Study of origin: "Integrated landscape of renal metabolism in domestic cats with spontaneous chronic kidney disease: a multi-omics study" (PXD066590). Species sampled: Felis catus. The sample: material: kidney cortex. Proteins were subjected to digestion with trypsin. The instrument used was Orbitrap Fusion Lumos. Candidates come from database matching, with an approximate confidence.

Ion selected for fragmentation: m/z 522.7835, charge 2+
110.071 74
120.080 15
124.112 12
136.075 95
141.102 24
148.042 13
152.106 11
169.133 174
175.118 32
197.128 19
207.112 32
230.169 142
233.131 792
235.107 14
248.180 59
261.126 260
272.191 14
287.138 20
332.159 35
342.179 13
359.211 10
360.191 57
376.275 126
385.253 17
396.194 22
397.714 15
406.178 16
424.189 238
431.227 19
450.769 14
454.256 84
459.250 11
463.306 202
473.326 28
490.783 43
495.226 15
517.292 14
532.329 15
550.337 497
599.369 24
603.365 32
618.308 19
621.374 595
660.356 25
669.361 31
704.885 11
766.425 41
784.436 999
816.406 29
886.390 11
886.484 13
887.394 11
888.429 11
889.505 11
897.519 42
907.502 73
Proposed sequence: M[+15.9949]IYASSK[+229.1629]
Confidence: 0.99
Mods: oxidation on M1 and a TMT 6/10/11-plex tag on K7; Molecular formula: C43[13C]4H78N9[15N]O14S; Calculated monoisotopic mass: 1043.5524 Da; Mass error: +0.0 ppm; Matched intensity: 82%; Cleavages seen: 6 of 6; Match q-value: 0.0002; Observed mass: 1043.552 Da
Labelled peaks:
784.436,y5
233.131,a2
621.374,y4
550.337,y3
261.126,b2
424.189,b3
463.306,y2
230.169,cleaved tag
376.275,y1
136.075,imm(Y)
360.191,b3-CH4SO
490.783,p-CH4SO^2+
897.519,y6
766.425,y5-H2O
207.112,int. YA-CO
603.365,y4-H2O
396.194,a3
197.128,b2-CH4SO
431.227,b4-CH4SO
406.178,b3-H2O
495.226,b4
532.329,y3-H2O
235.107,int. YA